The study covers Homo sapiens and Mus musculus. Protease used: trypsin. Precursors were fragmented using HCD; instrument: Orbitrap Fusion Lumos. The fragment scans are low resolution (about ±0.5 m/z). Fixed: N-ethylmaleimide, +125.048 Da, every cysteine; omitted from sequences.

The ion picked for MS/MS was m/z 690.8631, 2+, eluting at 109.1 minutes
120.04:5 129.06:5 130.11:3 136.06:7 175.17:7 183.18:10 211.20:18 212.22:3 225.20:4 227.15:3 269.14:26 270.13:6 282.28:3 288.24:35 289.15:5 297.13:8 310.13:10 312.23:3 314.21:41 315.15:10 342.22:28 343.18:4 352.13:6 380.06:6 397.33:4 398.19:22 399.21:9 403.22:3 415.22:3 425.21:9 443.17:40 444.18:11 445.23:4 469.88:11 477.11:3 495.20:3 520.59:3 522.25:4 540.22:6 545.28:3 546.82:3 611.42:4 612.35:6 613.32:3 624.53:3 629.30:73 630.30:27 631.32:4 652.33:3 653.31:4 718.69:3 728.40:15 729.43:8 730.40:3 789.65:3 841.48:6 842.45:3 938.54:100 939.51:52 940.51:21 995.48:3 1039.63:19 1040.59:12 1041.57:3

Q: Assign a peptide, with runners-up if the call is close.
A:
1. CLTPLVPEDLR 0.99

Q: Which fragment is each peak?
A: 938.54 [y8], 629.30 [y5], 939.51 [y8 13C], 314.21 [a2], 443.17 [b3], 288.24 [y2], 342.22 [b2], 630.30 [y5 13C], 1039.63 [y9], 728.40 [y6], 1040.59 [y9 13C], 469.88 [y8++], 444.18 [b3 13C], 425.21 [b3-H2O], 729.43 [y6 13C], 175.17 [y1], 841.48 [y7], 612.35 [y5-NH3], 540.22 [b4], 522.25 [b4-H2O], 611.42 [y5-H2O], 653.31 [b5], 415.22 [a3], 613.32 [y5-NH3 13C], 842.45 [y7 13C], 403.22 [y3]

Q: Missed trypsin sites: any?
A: No.